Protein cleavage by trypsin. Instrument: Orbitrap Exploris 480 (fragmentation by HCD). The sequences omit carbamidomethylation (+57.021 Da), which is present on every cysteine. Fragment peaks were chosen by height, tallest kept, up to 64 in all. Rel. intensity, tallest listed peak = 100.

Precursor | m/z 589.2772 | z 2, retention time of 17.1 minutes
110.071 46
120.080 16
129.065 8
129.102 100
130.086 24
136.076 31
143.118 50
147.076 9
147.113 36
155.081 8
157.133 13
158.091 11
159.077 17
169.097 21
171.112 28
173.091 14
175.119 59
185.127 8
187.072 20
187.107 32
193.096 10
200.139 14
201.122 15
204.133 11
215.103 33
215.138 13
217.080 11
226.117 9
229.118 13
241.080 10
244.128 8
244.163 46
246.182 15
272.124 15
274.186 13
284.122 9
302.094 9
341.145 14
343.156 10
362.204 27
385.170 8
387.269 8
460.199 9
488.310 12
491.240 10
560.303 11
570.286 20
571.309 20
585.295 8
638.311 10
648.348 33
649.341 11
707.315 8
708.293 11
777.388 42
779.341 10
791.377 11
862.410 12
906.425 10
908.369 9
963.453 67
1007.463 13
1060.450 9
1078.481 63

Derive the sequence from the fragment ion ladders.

Neutral precursor mass: 1176.540 Da, from m/z 589.2772 at charge 2+.

From a start of water plus a proton (19.018), the y ions read from the C-terminal end:
y1 175.119: +156.101 = R
y2 274.186: +99.067 = V
y3 387.269: +113.083 = L/I
y5 648.348: +261.079 = tentatively C(+57.02) + T, or M(+15.99) + N, order unknown
y6 777.388: +129.040 = E
y7 906.425: +129.037 = E
y8 963.453: +57.028 = G
y9 1078.481: +115.028 = D
Step from the last y ion to MH+: 99.07 = V

b ions read from the N-terminal end; the starting point is a proton (1.007):
b2 215.103: +214.096 = tentatively D + V, order unknown
b3 272.124: +57.021 = G

From these steps alone: VDGEE[gap 261.079]LVR. Read L as L or I.

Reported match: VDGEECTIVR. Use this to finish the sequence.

C[Carbamidomethyl]T weighs 261.078, for the gap of 261.079.
Whole peptide: calculated 1176.544 Da, measured 1176.540.

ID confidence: high, 99%
Assigned peaks:
- y8, 963.453
- y9, 1078.481
- y1, 175.119
- y6, 777.388
- b2, 215.103
- y5, 648.348
- a2, 187.107
- b3, 272.124
- y2, 274.186
- y1-NH3, 158.091
- y7, 906.425
- a3, 244.128
- y3, 387.269